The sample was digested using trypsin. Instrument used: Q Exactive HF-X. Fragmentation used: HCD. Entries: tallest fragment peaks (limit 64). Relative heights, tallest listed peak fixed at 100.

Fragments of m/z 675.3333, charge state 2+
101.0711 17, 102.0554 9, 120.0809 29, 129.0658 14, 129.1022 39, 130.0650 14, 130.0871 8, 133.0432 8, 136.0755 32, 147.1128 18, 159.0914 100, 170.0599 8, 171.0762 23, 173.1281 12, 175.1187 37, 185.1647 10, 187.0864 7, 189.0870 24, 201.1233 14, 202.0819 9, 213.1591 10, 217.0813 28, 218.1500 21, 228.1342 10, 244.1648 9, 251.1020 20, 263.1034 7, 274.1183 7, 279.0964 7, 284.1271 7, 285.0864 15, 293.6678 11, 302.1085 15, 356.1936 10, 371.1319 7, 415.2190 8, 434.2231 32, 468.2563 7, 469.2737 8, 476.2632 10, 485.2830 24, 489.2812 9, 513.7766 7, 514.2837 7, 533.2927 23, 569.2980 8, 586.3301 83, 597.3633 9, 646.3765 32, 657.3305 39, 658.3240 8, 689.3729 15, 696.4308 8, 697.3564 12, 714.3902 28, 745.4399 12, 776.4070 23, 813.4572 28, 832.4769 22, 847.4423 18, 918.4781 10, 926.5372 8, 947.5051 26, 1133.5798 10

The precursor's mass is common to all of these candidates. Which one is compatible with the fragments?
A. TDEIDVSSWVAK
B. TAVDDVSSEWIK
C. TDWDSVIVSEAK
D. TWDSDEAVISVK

(C)

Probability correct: 0.99
Fragment annotation:
E immonium	102.06
y1-H2O	129.10
y1-NH3	130.09
y1	147.11
W immonium	159.09
a2	189.09
y2-NH3	201.12
b2	217.08
y2	218.15
int. DSVI	415.22
y4	434.22
y5	533.29
y6	646.38
y7	745.44
y8	832.48
y9	947.51
y10	1133.58